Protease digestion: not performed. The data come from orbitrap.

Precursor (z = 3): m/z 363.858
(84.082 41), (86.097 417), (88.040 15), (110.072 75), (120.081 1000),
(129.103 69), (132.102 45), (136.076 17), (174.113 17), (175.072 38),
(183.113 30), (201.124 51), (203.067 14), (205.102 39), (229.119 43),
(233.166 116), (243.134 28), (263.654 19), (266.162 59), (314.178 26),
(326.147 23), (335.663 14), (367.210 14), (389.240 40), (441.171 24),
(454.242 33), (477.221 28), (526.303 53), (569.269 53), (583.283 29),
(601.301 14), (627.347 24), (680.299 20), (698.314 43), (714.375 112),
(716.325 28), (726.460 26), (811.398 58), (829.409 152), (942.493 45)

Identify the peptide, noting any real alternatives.
FLDSTHKEL
Est. probability: 99%
Alternatives: none in contention

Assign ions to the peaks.
84.082 imm(K-NH3), 86.097 imm(L/I), 88.040 imm(D), 110.072 imm(H), 120.081 imm(F), 132.102 y1, 175.072 internal DS-CO, 201.124 internal LD-CO, 203.067 internal DS, 229.119 internal LD, 233.166 a2, 243.134 y2-H2O, 263.654 y4^2, 266.162 internal HK, 314.178 y5^2, 326.147 internal STH, 367.210 internal THK, 389.240 y3, 454.242 internal STHK, 526.303 y4, 627.347 y5, 714.375 y6, 942.493 y8

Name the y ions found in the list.
y1, y3, y4, y5, y6 and y8.

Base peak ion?
The peak at m/z 120.081 is imm(F): the immonium ion of phenylalanine.